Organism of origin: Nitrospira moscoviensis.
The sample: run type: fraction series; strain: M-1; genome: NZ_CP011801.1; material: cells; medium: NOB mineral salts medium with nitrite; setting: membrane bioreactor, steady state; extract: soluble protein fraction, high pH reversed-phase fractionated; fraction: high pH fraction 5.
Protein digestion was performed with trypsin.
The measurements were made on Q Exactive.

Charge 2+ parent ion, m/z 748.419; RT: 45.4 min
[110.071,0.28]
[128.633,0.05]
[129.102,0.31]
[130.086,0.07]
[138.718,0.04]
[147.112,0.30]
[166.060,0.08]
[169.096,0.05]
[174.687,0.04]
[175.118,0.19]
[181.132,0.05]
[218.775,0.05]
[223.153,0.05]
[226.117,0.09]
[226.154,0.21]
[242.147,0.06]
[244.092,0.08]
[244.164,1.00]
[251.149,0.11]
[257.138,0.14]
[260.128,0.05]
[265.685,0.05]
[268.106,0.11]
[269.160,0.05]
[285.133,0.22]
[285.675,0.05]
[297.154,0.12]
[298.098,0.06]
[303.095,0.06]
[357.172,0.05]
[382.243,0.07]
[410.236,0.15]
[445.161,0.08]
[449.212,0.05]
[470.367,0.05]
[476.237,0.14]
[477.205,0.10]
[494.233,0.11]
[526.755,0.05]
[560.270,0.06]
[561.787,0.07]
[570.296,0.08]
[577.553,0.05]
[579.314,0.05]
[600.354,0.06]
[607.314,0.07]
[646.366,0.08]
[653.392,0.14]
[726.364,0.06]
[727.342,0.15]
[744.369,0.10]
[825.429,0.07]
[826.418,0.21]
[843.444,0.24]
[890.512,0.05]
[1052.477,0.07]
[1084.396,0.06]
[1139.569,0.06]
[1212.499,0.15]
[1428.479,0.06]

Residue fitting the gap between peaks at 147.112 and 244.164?
A residue mass of 97.053, that of proline (P), matches the observed gap of 97.052.

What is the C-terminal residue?
Lysine (K)

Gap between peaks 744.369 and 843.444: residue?
The two peaks differ by 99.075; this matches valine (V), residue mass 99.068.

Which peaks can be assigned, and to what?
147.112 y1; 244.164 y2; 653.392 y7; 244.092 b2; 357.172 b3; 494.233 b4; 607.314 b5; 744.369 b6; 843.444 b7; 1139.569 b11; 570.296 b11(2+); 129.102 y1-H2O; 130.086 y1-NH3; 226.154 y2-H2O; 477.205 b4-NH3; 726.364 b6-H2O; 727.342 b6-NH3; 825.429 b7-H2O; 826.418 b7-NH3; 561.787 b11-NH3(2+); 169.096 int. PA; 223.153 int. LH-CO; 226.117 int. PAG; 242.147 int. GAI; 251.149 int. LH; 297.154 int. PAGA; 410.236 int. PAGAI; 110.071 imm. H

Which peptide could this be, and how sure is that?
1) QDLHIHVPAGAIPK | almost certain

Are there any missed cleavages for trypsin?
No missed sites.

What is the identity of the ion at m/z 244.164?
m/z 244.164 is y2: the last 2 residues (PK), charge 1+.